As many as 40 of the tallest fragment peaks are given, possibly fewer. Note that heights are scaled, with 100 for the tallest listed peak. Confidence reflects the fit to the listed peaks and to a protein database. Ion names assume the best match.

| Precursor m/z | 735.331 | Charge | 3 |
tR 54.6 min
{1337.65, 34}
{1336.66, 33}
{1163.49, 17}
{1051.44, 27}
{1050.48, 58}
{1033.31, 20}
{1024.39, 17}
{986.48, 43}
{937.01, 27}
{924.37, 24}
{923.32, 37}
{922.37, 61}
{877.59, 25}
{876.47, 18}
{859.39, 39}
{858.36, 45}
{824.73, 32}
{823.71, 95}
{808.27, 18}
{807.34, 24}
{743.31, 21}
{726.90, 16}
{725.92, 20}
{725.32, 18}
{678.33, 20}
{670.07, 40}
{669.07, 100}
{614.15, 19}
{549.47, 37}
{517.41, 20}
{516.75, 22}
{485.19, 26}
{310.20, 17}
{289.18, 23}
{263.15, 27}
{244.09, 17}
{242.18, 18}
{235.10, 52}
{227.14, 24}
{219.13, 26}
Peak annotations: {"289.18": "y2+", "549.47": "y4+", "678.33": "y5+", "807.34": "y6+", "922.37": "y7+", "1050.48": "y8+", "1163.49": "y9+", "263.15": "b2+", "876.47": "b8-H2O+", "1024.39": "b9-NH3+", "235.10": "a2+", "923.32": "y7+ iso1", "1051.44": "y8+ iso1"}
Sequence: VYEEANSTFIQDEEM(ox)LNR 0.90
Formula: C93H142N24O36S
Backbone bonds with an ion: 8 of 17
Source protein: Magnesium-chelatase subunit ChlH, chloroplastic (CHLH, Q9FNB0)
Protein positions: 1313-1330
Organism: Arabidopsis thaliana
Termini: one end was not made by the enzyme
Residues the ladder does not order: V1-Y2, E3-F9, M15-L16, N17-R18

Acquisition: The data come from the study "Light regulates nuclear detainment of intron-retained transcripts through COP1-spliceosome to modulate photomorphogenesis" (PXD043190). Source organism: Arabidopsis thaliana. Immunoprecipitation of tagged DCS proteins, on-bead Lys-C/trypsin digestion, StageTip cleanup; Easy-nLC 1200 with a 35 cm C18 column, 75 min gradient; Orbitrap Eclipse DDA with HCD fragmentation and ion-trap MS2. Recorded for this sample: genotype: DCS6 overexpression (YFP tag); treatment: immunoprecipitation bait DCS6 (YFP tag). Protease used: trypsin. The method of fragmentation was HCD. Fragments were measured at unit resolution, so match them within 0.5 m/z.